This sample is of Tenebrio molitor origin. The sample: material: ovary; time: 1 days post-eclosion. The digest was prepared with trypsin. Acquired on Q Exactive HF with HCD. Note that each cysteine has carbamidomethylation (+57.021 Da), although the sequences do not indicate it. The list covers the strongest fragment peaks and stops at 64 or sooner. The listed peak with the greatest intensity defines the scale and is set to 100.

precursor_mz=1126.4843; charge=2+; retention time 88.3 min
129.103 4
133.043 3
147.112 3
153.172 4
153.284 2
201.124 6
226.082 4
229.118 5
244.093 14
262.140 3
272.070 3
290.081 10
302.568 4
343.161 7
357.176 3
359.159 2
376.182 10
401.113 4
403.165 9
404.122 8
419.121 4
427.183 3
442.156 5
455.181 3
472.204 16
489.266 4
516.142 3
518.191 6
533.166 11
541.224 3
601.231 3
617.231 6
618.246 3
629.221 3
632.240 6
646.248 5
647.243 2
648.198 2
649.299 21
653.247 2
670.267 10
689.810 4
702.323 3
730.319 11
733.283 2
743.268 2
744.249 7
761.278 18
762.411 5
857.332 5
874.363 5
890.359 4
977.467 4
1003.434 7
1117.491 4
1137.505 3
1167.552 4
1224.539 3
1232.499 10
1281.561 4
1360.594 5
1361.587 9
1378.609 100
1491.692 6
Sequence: DINECEIPGSCSQICINDK
Conf.: very strong
Alternative assignments: n/a
Error: -0.7 ppm
Explained intensity: 78%
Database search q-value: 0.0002
Protein: PH domain-containing protein (GEV33_004640, A0A8J6HR49)
Location: 354-372
Species: Tenebrio molitor
Fragment assignments: 129.103: y1-18, 133.043: imm(C(cam)), 147.112: y1, 201.124: a2, 226.082: int(NE-18), 229.118: b2, 244.093: int(NE), 262.140: y2, 272.070: int(EC-18), 290.081: int(EC), 343.161: b3, 357.176: int(INE), 359.159: y3-17, 376.182: y3, 401.113: int(ECE-18), 403.165: int(CEI), 404.122: int(NEC), 419.121: int(ECE), 455.181: b4-17, 472.204: b4, 489.266: y4, 533.166: int(NECE), 617.231: int(PGSCSQ), 632.240: b5, 649.299: y5, 689.810: y12(2+), 733.283: a6, 743.268: b6-18, 744.249: b6-17, 761.278: b6, 857.332: b7-17, 874.363: b7, 977.467: y8, 1003.434: y17-18(2+), 1117.491: precursor-18(2+), 1137.505: y9, 1224.539: y10, 1281.561: y11, 1360.594: y12-18, 1361.587: y12-17, 1378.609: y12, 1491.692: y13